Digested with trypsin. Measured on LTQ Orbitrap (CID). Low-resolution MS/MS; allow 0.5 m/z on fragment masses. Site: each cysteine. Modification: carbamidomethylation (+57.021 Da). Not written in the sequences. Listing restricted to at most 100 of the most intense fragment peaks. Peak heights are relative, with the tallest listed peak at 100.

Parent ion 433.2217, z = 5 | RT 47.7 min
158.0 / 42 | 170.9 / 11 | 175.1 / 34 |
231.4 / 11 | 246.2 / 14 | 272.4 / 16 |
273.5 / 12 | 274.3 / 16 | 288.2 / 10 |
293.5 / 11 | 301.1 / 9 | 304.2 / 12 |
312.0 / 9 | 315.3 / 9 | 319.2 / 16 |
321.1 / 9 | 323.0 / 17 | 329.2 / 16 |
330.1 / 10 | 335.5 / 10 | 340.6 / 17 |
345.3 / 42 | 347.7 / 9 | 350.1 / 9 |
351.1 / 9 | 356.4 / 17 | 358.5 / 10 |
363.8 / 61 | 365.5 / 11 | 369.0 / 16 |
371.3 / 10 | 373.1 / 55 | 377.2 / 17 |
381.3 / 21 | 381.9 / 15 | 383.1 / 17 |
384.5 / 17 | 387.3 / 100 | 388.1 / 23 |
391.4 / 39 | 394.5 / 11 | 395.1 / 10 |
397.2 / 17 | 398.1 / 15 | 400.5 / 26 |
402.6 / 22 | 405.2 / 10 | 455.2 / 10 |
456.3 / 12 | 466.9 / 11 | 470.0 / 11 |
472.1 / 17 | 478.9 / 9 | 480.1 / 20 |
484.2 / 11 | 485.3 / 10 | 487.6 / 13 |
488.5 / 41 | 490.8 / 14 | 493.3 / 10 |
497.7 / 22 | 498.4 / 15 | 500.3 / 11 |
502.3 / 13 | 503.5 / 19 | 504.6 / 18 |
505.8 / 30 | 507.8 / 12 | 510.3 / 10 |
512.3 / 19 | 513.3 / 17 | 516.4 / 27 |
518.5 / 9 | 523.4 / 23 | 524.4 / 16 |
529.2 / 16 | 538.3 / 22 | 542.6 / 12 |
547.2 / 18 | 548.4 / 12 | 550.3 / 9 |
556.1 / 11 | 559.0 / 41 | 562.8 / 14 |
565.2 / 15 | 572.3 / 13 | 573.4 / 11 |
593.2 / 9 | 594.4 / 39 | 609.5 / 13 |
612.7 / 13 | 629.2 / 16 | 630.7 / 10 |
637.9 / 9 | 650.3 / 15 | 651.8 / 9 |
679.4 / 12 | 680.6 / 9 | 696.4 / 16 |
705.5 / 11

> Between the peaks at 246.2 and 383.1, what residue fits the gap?
Peak-to-peak difference 136.9; matches histidine (H), residue mass 137.1.

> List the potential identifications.
1. RPSQRSKYLASASTMDHAR: 90%

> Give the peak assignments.
175.1 = y(1), 246.2 = y(2), 383.1 = y(3), 629.2 = y(5), 488.5 = y(9)++, 387.3 = y(11)+++, 559.0 = b(9)++, 373.1 = b(9)+++, 594.4 = b(10)++

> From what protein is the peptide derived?
Myelin basic protein (MBP, P02687), residues 5 to 23.

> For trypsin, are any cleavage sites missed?
Yes, 2: after R5 and K7.

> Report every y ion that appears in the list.
y1, y2, y3, y5, y9 and y11.